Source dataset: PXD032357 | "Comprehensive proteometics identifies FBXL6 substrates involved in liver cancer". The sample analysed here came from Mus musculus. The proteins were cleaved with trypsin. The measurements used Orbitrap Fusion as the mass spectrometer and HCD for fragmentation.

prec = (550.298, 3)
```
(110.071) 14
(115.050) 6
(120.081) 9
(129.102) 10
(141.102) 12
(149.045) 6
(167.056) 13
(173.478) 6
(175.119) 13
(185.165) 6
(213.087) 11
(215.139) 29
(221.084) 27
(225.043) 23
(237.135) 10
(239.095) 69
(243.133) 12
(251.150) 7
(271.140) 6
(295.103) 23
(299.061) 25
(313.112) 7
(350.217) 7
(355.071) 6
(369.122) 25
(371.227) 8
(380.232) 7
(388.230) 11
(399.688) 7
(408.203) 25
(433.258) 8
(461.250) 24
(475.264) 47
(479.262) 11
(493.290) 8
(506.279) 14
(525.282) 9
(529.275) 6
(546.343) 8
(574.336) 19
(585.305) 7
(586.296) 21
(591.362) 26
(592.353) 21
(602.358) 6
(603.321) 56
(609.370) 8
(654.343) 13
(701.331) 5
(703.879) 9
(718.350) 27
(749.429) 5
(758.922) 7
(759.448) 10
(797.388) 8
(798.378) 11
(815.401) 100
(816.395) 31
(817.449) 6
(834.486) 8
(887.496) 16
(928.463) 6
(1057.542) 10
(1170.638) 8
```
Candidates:
- ELVHIK[GG]PDQSNVR (0.99)
Mods: a diglycine remnant of ubiquitin on K6
Monoisotopic mass: 1647.8693 Da
Cleavages seen: 10 of 12
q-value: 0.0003
Protein's organism: Mus musculus
Neutral mass: 1647.872 Da
Annotated peaks: 110.071 (immonium H) | 175.119 (y1) | 213.087 (int. PD) | 215.139 (a2) | 237.135 (int. VH) | 243.133 (b2) | 251.150 (int. HI) | 350.217 (int. LVH) | 388.230 (y3) | 399.688 (y7-NH3²⁺) | 408.203 (y7²⁺) | 461.250 (b4-H2O) | 475.264 (y4) | 479.262 (b4) | 493.290 (int. HIK[GG]) | 529.275 (y8²⁺) | 574.336 (b5-H2O) | 585.305 (y5-H2O) | 586.296 (y5-NH3) | 592.353 (b5) | 603.321 (y5) | 654.343 (y10²⁺) | 701.331 (y6-NH3) | 703.879 (y11²⁺) | 718.350 (y6) | 797.388 (y7-H2O) | 798.378 (y7-NH3) | 815.401 (y7) | 817.449 (b6-NH3) | 834.486 (b6) | 1057.542 (y8) | 1170.638 (y9)